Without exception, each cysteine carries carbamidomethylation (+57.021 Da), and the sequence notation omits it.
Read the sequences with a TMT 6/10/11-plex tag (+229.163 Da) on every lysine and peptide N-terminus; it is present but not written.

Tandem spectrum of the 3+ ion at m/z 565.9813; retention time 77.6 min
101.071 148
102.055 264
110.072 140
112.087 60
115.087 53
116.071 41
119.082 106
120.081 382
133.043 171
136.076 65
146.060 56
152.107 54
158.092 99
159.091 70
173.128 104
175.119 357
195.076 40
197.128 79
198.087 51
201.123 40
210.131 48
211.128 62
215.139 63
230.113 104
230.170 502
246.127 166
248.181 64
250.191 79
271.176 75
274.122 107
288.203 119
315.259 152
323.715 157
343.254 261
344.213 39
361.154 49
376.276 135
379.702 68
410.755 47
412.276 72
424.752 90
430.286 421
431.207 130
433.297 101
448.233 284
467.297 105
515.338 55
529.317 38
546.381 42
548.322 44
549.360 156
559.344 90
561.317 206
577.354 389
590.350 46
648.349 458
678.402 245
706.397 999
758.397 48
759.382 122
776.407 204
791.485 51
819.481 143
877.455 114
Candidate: ISFELTQSICLR
Reliability: near certain
Calculated monoisotopic mass: 1694.9228 Da
Explained intensity: 80%
Residues whose order the peaks leave open: none
Ions assigned:
  706.397 b4
  230.170 tag ion
  648.349 y5
  430.286 b2
  577.354 b3
  120.081 imm. F
  175.119 y1
  448.233 y3
  102.055 imm. E
  343.254 b1
  678.402 a4
  561.317 y4
  776.407 y6
  133.043 imm. C(cam)
  246.127 internal IC-CO
  549.360 a3
  315.259 a1
  101.071 imm. Q
  819.481 b5
  431.207 y3-NH3
  759.382 y6-NH3
  288.203 y2
  877.455 y7
  274.122 internal IC
  173.128 internal SI-CO
  230.113 internal TQ
  158.092 y1-NH3
  559.344 b3-H2O
  197.128 internal LT-H2O
  271.176 y2-NH3
  412.276 b2-H2O
  379.702 y6-H2O 2+
  215.139 internal LT
  112.087 imm. R-NH3
  791.485 a5
  361.154 internal SIC
  758.397 y6-H2O
  201.123 internal SI

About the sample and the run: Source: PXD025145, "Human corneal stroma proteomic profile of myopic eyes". The sample was obtained from Homo sapiens. Sample conditions: run type: fraction series; material: corneal stroma tissue (surgical lenticule); clinical group: myopia; tmt channels: low myopia (3 pools) and high myopia (3 pools); fraction: fraction 14. The protein sample was treated with trypsin for digestion. The peptide ions were fragmented by HCD; the mass spectrometer was Q Exactive.